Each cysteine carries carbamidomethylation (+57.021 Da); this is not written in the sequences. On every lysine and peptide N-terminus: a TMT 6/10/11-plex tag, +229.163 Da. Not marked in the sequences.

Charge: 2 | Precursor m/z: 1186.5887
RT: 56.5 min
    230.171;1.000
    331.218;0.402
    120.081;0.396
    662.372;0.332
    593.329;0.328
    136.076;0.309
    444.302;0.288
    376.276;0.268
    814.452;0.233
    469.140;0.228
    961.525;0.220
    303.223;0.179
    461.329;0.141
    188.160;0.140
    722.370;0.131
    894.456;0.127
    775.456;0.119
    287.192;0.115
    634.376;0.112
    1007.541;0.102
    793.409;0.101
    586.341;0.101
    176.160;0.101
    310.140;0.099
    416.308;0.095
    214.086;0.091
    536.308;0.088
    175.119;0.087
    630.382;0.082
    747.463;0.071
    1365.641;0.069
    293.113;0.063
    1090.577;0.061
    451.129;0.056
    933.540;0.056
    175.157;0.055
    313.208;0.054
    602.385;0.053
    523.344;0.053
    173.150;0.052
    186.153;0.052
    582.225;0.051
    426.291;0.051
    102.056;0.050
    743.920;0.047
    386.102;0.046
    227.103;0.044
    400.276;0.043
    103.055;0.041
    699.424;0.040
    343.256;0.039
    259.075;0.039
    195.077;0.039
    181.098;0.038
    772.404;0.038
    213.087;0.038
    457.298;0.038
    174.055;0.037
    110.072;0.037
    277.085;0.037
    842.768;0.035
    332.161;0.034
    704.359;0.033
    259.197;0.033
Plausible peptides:
1) TLW[+31.9898]LWECDITAEGCK - 0.90
Monoisotopic mass: 2371.1594 Da; Precursor error: +1.5 ppm; Bond coverage: 12 of 14; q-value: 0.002; From protein: Ribonuclease inhibitor (Rnh1, Q91VI7); Residues: 255-269; Order not fixed by the main ion series: W5-E6, C7-D8
Fragment annotation:
* 102.056 = imm(E)
* 230.171 = whole tag
* 303.223 = a1
* 331.218 = b1
* 332.161 = int(LW[+31.9898])
* 376.276 = y1
* 416.308 = a2
* 426.291 = b2-H2O
* 444.302 = b2
* 536.308 = y2
* 593.329 = y3
* 634.376 = a3
* 662.372 = b3
* 704.359 = y4-H2O
* 722.370 = y4
* 747.463 = a4
* 775.456 = b4
* 793.409 = y5
* 894.456 = y6
* 1007.541 = y7
* 1090.577 = b6
* 1365.641 = b8

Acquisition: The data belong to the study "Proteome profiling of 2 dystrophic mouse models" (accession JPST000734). The sample analysed here came from Mus musculus. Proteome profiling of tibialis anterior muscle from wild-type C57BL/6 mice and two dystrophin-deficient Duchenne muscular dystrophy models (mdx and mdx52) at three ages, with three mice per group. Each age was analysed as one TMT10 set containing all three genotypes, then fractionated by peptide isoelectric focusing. Conditions of this sample: strain: C57BL/6 background; material: tibialis anterior muscle; health: mixed: healthy and Duchenne muscular dystrophy models; multiplexed genotypes: wild type, mdx, mdx52 (3 mice each); fraction: IEF fraction 29. The proteins underwent trypsin digestion. Acquisition: HCD on Q Exactive.